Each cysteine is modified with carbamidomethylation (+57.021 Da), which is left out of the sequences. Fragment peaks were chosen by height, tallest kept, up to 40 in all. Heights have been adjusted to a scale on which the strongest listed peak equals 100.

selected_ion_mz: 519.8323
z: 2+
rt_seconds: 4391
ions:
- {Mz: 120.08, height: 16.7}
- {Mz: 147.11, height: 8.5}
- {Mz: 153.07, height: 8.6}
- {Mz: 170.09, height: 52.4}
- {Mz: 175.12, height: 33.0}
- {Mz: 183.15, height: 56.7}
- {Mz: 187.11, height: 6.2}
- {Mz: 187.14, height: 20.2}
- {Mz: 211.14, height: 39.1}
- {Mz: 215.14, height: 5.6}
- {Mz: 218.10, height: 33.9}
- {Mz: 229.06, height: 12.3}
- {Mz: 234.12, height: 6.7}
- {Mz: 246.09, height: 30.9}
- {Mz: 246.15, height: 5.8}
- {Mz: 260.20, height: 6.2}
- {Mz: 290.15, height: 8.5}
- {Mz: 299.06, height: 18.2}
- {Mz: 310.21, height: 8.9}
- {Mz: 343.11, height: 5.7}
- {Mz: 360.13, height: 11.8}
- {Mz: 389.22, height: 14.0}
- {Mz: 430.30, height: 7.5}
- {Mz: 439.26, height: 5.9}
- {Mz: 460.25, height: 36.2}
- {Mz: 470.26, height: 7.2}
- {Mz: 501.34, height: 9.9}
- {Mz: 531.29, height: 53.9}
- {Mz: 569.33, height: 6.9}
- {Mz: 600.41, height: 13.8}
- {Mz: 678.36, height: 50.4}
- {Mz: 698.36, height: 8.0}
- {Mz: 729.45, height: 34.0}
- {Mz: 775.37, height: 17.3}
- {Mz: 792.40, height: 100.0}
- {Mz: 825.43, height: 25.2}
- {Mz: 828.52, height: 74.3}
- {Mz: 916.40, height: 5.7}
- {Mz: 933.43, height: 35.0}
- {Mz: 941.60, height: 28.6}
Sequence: PLVEVAGLIK
ID confidence: high, 99%
Mods: none
Monoisotopic mass: 1037.6485 Da
Intensity explained: 32%
Fragment matches:
m/z 147.11: y1
m/z 183.15: a2
m/z 211.14: b2
m/z 260.20: y2
m/z 310.21: b3
m/z 430.30: y4
m/z 439.26: b4
m/z 501.34: y5
m/z 600.41: y6
m/z 729.45: y7
m/z 828.52: y8
m/z 941.60: y9

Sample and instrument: Sample: Moorella thermoacetica ATCC 39073. Recorded for this sample: strain: ATCC 39073. The peptides come from proteins digested with trypsin. Mass spectrometer: Orbitrap Fusion Lumos. Fragmentation method: HCD.